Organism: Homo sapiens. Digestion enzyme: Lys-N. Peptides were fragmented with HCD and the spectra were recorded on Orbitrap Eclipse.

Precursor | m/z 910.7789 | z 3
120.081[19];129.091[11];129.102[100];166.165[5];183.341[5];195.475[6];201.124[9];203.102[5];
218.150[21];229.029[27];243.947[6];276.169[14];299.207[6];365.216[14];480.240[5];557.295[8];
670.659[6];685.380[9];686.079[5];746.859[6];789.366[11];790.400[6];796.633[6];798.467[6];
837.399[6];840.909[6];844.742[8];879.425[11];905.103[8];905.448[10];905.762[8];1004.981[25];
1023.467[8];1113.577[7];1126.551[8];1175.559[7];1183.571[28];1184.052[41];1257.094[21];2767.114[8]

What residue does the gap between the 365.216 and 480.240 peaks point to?
The gap comes to 115.024. The residue that fits is aspartate (D), residue mass 115.027.

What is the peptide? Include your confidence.
KAVEEKIEWLESHQDADIEDFKA - very high

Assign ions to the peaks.
immonium F 120.081; y2-NH3 201.124; y2 218.150; b3 299.207; y3 365.216; y4 480.240; b5 557.295; b6 685.380; b13^2+ 790.400; b7 798.467; y7 837.399; parent-NH3^3+ 905.103; b17^2+ 1004.981; y9 1023.467; b9 1113.577; b20^2+ 1183.571; b21^2+ 1257.094

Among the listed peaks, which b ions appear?
b3, b5, b6, b7, b9, b13, b17, b20 and b21.

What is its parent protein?
Endoplasmic reticulum chaperone BiP (HSPA5, P11021), residues 596 to 618.

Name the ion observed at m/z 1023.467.
Ion: y9. m/z: 1023.467. Corresponds to the last 9 residues (DADIEDFKA), charge 1+.

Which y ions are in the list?
y2, y3, y4, y7 and y9.